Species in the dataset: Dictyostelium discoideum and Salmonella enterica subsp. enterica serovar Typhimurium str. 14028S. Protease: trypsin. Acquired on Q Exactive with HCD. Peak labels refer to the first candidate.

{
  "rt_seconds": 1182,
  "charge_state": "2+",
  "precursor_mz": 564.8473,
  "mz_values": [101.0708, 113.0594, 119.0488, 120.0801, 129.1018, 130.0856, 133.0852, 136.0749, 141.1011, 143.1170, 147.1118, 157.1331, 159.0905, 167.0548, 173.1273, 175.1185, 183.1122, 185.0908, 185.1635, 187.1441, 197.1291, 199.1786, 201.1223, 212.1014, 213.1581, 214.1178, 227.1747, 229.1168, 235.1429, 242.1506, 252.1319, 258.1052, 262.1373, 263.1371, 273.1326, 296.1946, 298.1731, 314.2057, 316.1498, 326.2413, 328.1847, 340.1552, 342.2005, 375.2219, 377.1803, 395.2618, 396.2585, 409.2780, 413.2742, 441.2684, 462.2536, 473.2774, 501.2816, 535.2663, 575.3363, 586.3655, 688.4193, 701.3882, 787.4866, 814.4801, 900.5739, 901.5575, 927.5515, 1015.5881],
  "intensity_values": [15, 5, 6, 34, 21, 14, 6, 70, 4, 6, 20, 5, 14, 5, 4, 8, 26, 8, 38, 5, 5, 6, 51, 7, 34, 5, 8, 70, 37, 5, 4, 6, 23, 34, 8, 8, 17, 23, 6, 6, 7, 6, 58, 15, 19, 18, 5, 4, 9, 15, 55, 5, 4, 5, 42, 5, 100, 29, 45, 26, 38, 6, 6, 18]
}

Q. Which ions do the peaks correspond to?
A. 147.1118 [y1] | 262.1373 [y2] | 375.2219 [y3] | 462.2536 [y4] | 575.3363 [y5] | 688.4193 [y6] | 787.4866 [y7] | 900.5739 [y8] | 1015.5881 [y9] | 229.1168 [b2] | 342.2005 [b3] | 441.2684 [b4] | 129.1018 [y1-H2O] | 130.0856 [y1-NH3] | 201.1223 [a2] | 314.2057 [a3] | 413.2742 [a4] | 185.1635 [int(LV-CO)] | 199.1786 [int(LL-CO)] | 213.1581 [int(LV)] | 227.1747 [int(LL)] | 316.1498 [int(SLD)] | 326.2413 [int(LVL)] | 328.1847 [int(DLV)]

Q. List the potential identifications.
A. {"LDLVLLSLDK": 0.99}

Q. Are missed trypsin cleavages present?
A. No, none.

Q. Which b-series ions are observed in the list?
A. b2, b3 and b4.